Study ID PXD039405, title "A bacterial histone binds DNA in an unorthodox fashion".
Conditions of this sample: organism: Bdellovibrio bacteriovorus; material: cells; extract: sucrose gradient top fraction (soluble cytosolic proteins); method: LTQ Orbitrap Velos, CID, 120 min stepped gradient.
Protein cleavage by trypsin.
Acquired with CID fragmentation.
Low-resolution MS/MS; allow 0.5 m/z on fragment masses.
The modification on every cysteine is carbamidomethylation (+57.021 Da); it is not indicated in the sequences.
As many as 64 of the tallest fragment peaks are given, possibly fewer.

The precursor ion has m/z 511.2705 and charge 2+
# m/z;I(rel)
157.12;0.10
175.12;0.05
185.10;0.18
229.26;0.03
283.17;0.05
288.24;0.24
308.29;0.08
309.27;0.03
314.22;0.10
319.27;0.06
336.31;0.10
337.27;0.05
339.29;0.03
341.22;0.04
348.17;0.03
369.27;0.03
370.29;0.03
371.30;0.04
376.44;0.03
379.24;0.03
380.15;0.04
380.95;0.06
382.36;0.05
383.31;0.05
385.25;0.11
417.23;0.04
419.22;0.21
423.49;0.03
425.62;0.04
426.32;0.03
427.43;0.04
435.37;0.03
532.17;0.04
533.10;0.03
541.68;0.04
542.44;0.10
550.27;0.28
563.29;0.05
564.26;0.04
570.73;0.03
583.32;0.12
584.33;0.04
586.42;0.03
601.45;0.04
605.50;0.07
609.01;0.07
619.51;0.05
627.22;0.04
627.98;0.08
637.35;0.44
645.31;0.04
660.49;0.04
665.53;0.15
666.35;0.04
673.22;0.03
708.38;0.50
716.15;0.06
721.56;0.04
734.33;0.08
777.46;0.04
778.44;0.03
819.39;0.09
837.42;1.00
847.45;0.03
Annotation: y1 +R (175.12) | y2 +I (288.24) | y4 +FD (550.27) | y5 +S (637.35) | y6 +A (708.38) | y7 +E (837.42) | y7++ (419.22) | b2 +AI (185.10) | b3 +E (314.22) | b4 +A (385.25) | b7 +SFD (734.33) | b8 +I (847.45) | a2 or y1-H2O (157.12) | y7-H2O or a8 (819.39)
Rank 1: AIEASFDIR
P(correct): 0.99
Runners-up: none close
Mods: none
Elemental formula: C45H72N12O15
Precursor error: +2.4 ppm
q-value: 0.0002
Organism: Bdellovibrio bacteriovorus
Precursor neutral mass: 1020.526 Da